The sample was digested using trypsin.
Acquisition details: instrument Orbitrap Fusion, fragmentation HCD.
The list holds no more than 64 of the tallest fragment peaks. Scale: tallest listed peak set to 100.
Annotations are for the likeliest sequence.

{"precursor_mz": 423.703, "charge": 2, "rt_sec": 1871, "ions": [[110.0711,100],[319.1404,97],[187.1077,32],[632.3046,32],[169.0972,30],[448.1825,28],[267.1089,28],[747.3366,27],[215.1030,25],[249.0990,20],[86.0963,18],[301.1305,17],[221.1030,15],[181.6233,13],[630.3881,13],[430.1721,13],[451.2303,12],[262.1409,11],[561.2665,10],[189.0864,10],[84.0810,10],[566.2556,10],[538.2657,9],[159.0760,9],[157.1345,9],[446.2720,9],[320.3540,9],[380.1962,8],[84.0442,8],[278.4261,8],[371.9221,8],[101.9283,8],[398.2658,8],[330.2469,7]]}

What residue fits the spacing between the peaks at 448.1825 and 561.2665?
The peaks are 113.0840 apart, matching leucine or isoleucine (L/I) with residue mass 113.0841.

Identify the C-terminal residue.
Tyrosine, Y.

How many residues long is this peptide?
Peptide length = 7 residues.

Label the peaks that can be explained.
319.1404 y2, 448.1825 y3, 561.2665 y4, 632.3046 y5, 747.3366 y6, 215.1030 b2, 301.1305 y2-18, 430.1721 y3-18, 187.1077 a2, 249.0990 internal EH-18, 267.1089 internal EH, 380.1962 internal IEH, 451.2303 internal AIEH, 84.0442 E-18 immonium, 86.0963 L/I immonium, 110.0711 H immonium

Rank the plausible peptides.
VDAIEHY (99%)